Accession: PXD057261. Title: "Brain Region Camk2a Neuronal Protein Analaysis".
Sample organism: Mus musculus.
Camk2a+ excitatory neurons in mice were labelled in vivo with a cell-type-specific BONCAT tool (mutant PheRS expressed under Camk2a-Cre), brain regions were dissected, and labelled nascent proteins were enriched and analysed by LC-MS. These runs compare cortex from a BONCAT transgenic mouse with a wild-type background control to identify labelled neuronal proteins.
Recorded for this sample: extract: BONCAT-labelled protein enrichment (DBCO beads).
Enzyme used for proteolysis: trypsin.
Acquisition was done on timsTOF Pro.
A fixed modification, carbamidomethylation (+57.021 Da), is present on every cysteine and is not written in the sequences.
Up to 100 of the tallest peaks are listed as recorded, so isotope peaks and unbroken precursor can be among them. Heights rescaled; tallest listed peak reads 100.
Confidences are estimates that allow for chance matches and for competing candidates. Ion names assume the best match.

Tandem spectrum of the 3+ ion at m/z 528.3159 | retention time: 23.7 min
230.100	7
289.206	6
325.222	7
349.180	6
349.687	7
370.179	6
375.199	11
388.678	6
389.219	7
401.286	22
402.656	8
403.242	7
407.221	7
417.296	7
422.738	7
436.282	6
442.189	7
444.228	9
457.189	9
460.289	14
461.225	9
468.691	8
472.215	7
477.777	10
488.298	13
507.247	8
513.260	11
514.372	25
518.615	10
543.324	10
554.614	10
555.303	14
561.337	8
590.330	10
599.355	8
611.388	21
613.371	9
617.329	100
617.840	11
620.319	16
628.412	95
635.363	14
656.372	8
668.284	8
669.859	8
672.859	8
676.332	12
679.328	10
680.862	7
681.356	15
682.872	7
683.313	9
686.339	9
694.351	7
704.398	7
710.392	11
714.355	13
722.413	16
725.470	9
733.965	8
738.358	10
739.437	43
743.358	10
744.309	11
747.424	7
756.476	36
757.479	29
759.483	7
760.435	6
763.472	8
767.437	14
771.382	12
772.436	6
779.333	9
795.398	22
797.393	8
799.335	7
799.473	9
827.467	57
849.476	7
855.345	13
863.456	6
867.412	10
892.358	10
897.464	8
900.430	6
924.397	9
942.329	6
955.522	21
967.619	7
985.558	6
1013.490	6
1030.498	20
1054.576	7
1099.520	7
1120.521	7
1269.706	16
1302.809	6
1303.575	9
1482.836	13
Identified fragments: y3+ 401.286; y4+ 514.372; y5+ 628.412; y6+ 756.476; b3+ 389.219; b4+ 488.298; b5+ 617.329; b7+ 827.467; b8+ 955.522; y5-NH3+ 611.388; y6-NH3+ 739.437; b3-CH4SO+ 325.222; b6-NH3++ 349.180; b7-CH4SO+ 763.472; a7+ 799.473; y6+ iso1 757.479
Best candidate: KLM(ox)VEPLQNILIR
Match confidence: near certain
Chemical formula: C71H127N19O19S
Protein match: Cullin-2 (Cul2, Q9D4H8)
Residues: 149-161
Organism: Mus musculus
Neutral mass: 1581.926 Da
Order not fixed by the main ion series: K1-M3, P6-L7, L11-R13